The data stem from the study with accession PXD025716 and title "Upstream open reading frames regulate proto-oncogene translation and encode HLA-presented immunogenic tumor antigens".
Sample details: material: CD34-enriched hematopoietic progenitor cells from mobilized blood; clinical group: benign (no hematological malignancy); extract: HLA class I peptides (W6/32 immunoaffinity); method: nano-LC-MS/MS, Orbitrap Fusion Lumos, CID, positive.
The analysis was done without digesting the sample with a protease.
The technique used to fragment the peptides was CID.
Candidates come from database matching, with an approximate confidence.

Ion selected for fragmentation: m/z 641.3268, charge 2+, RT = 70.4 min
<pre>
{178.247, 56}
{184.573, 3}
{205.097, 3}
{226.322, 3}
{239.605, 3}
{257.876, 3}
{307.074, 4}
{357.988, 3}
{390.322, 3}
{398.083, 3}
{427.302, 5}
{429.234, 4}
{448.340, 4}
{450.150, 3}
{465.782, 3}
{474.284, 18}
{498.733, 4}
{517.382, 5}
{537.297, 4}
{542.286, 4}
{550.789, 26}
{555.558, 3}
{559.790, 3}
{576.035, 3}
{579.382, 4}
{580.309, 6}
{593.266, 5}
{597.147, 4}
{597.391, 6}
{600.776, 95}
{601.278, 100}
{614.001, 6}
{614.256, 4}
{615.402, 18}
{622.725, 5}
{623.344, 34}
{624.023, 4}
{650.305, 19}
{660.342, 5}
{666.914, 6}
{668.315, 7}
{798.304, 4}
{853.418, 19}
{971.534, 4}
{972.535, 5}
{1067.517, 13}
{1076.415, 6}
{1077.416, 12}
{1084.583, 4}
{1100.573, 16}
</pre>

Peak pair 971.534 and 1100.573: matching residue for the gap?
The gap amounts to 129.039; the matching residue is glutamate (E) at residue mass 129.043.

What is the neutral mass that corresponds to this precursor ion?
1280.639 Da, where the mass equals 2 times (m/z − 1.00728).

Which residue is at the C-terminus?
Tyrosine, symbol Y.

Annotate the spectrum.
580.309 -> y4, 853.418 -> y6, 1067.517 -> y8, 429.234 -> b4, 971.534 -> b8, 1100.573 -> b9, 550.789 -> b9^2, 972.535 -> b8 iso1

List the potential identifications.
ITDVSWRLEY (high)

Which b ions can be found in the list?
b4, b8 and b9.

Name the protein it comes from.
COMM domain-containing protein 3 (COMMD3, Q9UBI1), residues 125 to 134.

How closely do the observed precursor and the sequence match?
The theoretical m/z is 641.3273, which gives an error of -0.8 ppm.